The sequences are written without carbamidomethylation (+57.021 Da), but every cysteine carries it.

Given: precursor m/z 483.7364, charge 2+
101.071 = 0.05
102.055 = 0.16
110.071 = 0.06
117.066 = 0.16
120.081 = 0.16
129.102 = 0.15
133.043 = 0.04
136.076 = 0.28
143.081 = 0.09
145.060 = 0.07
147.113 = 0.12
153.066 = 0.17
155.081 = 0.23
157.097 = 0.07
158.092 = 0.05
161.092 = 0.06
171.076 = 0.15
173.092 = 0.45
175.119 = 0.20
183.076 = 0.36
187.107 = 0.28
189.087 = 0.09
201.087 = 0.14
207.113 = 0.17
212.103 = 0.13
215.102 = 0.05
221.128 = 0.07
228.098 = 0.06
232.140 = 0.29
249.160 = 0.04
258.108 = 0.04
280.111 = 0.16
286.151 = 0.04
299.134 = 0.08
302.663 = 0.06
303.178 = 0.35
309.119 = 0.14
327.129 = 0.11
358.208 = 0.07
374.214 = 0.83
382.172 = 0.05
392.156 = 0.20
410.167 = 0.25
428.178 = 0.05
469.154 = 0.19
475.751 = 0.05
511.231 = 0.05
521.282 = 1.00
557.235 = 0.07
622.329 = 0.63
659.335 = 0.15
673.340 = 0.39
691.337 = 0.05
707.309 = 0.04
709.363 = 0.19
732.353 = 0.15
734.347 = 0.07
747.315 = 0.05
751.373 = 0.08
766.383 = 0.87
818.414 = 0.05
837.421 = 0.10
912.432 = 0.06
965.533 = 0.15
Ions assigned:
y1 +R	175.119
y2 +G	232.140
y3 +A	303.178
y4 +A	374.214
y5 +F	521.282
y6 +T	622.329
y7 +S	709.363
y8 +G	766.383
y9 +A	837.421
b2 +EA	201.087
b3 +G	258.108
y1-NH3	158.092
y3-NH3	286.151
y6-H2O^2+	302.663
b2-H2O	183.076
b4-H2O	327.129
b5-H2O	428.178
a1	102.055
a2	173.092
int GS-CO	117.066
int AA	143.081
int GS	145.060
int ST-CO	161.092
int ST-H2O	171.076
int ST	189.087
immonium F	120.081
Best match: EAGSTFAAGR
Probability correct: 99%
Mods: none | Calculated monoisotopic mass: 965.4567 Da | Precursor mass error: +1.6 ppm | Matched intensity: 60% | Cleavages seen: 9 of 9 | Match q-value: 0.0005 | Protein: U2 snRNP-associated SURP motif-containing protein-like isoform X1 (LOC104237734, A0A1U7XUS8) | Protein positions: 418-427

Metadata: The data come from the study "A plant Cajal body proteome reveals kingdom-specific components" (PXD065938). The sample material stems from Nicotiana benthamiana. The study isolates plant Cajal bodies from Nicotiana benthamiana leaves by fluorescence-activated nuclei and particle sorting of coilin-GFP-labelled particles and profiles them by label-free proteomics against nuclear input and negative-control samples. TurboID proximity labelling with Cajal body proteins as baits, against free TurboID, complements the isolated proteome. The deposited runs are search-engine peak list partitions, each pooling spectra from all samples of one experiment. Experimental condition: material: leaf nuclear fractions and isolated Cajal bodies; extract: fluorescence-activated sorted nuclei and particles, crosslink reversed; method: label-free, Orbitrap Exploris 480, top20 HCD; pooled peak list. Digested with trypsin. Note that fragments of known charge are reported as if singly charged.